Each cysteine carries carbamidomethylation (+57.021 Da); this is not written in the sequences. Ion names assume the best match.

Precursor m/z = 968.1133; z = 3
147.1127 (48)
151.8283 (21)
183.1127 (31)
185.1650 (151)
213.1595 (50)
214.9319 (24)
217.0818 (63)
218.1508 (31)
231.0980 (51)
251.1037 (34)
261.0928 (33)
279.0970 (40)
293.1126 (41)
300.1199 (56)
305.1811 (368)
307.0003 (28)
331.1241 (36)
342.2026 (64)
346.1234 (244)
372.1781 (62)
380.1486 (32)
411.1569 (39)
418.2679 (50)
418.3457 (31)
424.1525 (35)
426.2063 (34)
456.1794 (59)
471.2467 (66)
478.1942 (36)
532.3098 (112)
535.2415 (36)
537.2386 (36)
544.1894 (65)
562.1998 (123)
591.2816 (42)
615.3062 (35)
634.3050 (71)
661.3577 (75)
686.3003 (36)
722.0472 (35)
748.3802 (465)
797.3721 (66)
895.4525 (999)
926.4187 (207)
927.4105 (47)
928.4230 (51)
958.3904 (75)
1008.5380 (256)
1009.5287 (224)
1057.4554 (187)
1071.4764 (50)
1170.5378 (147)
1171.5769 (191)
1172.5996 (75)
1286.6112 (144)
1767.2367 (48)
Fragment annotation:
y1: 147.1127
y2: 218.1508
y3: 305.1811
y4: 418.2679
y5: 532.3098
y6: 661.3577
y7: 748.3802
y8: 895.4525
y9: 1008.5380
y11: 1286.6112
b2: 213.1595
b3: 342.2026
b4: 471.2467
b5: 634.3050
b6: 797.3721
b7: 926.4187
b8: 1057.4554
b9: 1170.5378
a2: 185.1650
internal SE: 217.0818
internal ET: 231.0980
internal DY-CO: 251.1037
internal EM: 261.0928
internal DY: 279.0970
internal EY: 293.1126
internal SEN: 331.1241
internal TED: 346.1234
internal LEE: 372.1781
internal YEM: 424.1525
internal EYY: 456.1794
internal FSEN: 478.1942
internal LEEY: 535.2415
internal YEMI: 537.2386
Match: VLEEYYEMISETEDYIFSENISAK (0.99)
PTMs: none
Formula: C130H192N26O47S
Monoisotopic mass: 2901.3154 Da
Share of listed intensity explained: 76%
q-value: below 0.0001
Protein: Flagellar motor switch protein FliG (B9G79_02455, A0A1Z3N547)
Residues: 65-88
Neutral mass: 2901.318 Da

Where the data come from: Peptides were generated by digestion with trypsin. The method of fragmentation was HCD.